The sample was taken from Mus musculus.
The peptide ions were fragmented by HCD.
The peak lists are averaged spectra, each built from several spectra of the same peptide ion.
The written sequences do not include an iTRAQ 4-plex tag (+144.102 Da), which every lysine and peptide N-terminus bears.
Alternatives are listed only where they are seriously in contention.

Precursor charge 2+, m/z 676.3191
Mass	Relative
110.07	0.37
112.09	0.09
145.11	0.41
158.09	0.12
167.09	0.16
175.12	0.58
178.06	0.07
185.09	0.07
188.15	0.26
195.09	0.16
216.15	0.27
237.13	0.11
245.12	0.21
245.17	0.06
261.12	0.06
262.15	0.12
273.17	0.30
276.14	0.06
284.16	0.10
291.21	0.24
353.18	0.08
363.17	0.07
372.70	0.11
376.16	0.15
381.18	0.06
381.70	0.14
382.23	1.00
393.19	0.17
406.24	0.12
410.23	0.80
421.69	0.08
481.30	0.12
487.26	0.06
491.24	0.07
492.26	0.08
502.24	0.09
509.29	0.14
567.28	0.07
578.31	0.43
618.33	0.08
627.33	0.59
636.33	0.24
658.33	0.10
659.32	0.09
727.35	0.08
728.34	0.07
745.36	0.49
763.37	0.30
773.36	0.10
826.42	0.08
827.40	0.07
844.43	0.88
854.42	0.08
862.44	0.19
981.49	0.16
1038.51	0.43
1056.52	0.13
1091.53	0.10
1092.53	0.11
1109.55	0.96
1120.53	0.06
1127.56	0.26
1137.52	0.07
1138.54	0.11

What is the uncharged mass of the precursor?
(m/z − 1.00728) × 2 = 1350.624 Da.

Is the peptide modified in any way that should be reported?
Yes. The peptide carries the following: phosphorylation on S5.

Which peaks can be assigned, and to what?
110.07 is Imm-H, 112.09 is Imm-R-17, 145.11 is cleaved tag, 158.09 is y1-17, 167.09 is int. GH-28, 175.12 is y1, 185.09 is int. PS, 188.15 is a1, 195.09 is int. GH, 216.15 is b1, 237.13 is int. HV, 245.12 is y2-17, 245.17 is a2, 262.15 is y2, 273.17 is b2, 284.16 is int. PSV, 376.16 is y3-17, 381.70 is b7-98(2+), 382.23 is a3, 393.19 is y3, 410.23 is b3, 421.69 is b7-18(2+), 481.30 is a4, 491.24 is y9-98(2+), 492.26 is y4, 502.24 is int. PSVMS, 509.29 is b4, 578.31 is b5-98, 627.33 is prec-98(2+), 658.33 is y6-18, 659.32 is y6-17, 745.36 is y7-98, 844.43 is y8-98, 981.49 is y9-98, 1038.51 is y10-98

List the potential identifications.
AGHVS[Phospho]PSVMSR
Conf.: 85%
Lower-ranked matches: AGHVSPS[Phospho]VMSR [15%]
The peaks do not settle the modification site.

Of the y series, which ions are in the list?
y1, y2, y3 and y4.

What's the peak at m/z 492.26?
m/z 492.26 is y4: the last 4 residues (VMSR), charge 1+.

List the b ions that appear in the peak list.
b1, b2, b3 and b4.